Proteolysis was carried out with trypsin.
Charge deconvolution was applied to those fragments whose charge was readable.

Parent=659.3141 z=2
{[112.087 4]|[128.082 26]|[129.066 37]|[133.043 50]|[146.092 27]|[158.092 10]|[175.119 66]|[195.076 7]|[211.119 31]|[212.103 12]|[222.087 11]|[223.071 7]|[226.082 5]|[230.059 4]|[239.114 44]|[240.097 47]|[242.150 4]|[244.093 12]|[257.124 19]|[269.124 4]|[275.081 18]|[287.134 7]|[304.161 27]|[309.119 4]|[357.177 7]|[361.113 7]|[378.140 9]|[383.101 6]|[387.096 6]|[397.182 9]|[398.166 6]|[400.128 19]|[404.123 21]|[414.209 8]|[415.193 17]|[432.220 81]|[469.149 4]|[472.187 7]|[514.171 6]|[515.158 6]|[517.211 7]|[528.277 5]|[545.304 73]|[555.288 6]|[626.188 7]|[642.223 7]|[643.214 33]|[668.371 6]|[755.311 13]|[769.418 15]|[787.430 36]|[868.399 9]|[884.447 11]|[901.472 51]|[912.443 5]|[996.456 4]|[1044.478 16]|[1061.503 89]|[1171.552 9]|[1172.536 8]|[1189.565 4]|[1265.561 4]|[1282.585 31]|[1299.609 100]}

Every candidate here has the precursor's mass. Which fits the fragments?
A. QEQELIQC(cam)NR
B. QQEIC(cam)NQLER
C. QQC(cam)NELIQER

C.

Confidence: very strong
Ions assigned: 175.119 [y1+]; 304.161 [y2+]; 432.220 [y3+]; 545.304 [y4+]; 787.430 [y6+]; 901.472 [y7+]; 1061.503 [y8+]; 1189.565 [y9+]; 257.124 [b2+]; 158.092 [y1-NH3+]; 287.134 [y2-NH3+]; 414.209 [y3-H2O+]; 415.193 [y3-NH3+]; 528.277 [y4-NH3+]; 769.418 [y6-H2O+]; 884.447 [y7-NH3+]; 1044.478 [y8-NH3+]; 1171.552 [y9-H2O+]; 1172.536 [y9-NH3+]; 239.114 [b2-H2O+]; 240.097 [b2-NH3+]; 400.128 [b3-NH3+]; 514.171 [b4-NH3+]; 642.223 [b5-H2O+]; 643.214 [b5-NH3+]; 755.311 [b6-H2O+]; 868.399 [b7-H2O+]; 996.456 [b8-H2O+]; 226.082 [int NE-H2O]; 242.150 [int IQ]; 244.093 [int NE]; 275.081 [int C(cam)N]; 357.177 [int NEL]; 404.123 [int C(cam)NE]; 517.211 [int C(cam)NEL]; 112.087 [imm(R-NH3)]; 133.043 [imm(C(cam))]